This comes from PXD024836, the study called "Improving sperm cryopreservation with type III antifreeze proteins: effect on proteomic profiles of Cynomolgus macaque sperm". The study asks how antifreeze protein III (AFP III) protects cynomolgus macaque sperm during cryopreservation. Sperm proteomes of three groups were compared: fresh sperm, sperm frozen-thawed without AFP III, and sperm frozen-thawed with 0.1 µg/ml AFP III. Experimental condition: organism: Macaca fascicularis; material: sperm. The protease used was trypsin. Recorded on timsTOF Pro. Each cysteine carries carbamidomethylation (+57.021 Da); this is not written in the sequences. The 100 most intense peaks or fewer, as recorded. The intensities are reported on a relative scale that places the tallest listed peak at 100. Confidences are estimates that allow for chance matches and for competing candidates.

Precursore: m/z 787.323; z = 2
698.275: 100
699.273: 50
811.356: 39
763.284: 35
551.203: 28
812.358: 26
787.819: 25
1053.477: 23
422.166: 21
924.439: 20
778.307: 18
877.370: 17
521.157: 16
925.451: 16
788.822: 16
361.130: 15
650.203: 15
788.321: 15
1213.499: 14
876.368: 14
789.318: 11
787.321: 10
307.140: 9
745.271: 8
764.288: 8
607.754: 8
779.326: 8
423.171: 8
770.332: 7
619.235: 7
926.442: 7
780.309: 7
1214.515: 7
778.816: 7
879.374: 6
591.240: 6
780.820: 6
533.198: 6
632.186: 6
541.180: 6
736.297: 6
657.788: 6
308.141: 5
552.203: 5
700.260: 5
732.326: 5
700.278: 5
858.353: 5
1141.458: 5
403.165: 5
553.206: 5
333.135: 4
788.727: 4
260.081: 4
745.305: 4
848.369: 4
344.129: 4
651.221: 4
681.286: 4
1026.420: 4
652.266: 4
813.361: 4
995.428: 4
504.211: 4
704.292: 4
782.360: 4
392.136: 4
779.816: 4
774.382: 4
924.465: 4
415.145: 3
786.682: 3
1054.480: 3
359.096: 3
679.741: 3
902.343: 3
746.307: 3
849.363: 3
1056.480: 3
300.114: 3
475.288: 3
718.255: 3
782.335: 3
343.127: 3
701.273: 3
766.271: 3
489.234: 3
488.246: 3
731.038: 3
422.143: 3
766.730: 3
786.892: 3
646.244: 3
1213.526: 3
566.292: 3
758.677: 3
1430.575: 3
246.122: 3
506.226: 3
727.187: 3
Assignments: 260.081 = b3 | 307.140 = y2 | 333.135 = a4 | 343.127 = b4-H2O | 361.130 = b4 | 422.166 = y3 | 423.171 = y3 isotope | 521.157 = b5 | 533.198 = y4-H2O | 551.203 = y4 | 552.203 = y4 isotope | 632.186 = b6-H2O | 650.203 = b6 | 657.788 = y10++ | 698.275 = y5 | 699.273 = y5 isotope | 700.278 = y5 2nd isotope | 745.271 = b7-H2O | 763.284 = b7 | 764.288 = b7 isotope | 778.307 = parent-H2O++ | 787.321 = parent++ | 811.356 = y6 | 812.358 = y6 isotope | 813.361 = y6 2nd isotope | 848.369 = a8 | 858.353 = b8-H2O | 876.368 = b8 | 924.439 = y7 | 1053.477 = y8 | 1054.480 = y8 isotope | 1213.526 = y9
Candidate peptides: {"GSDTCELIFEDCK": 0.99}
PTMs: only the fixed ones | Formula: C64H100N16O26S2 | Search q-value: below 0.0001 | Neutral mass: 1572.631 Da | Stretches of unproven order: G1-D3, C12-K13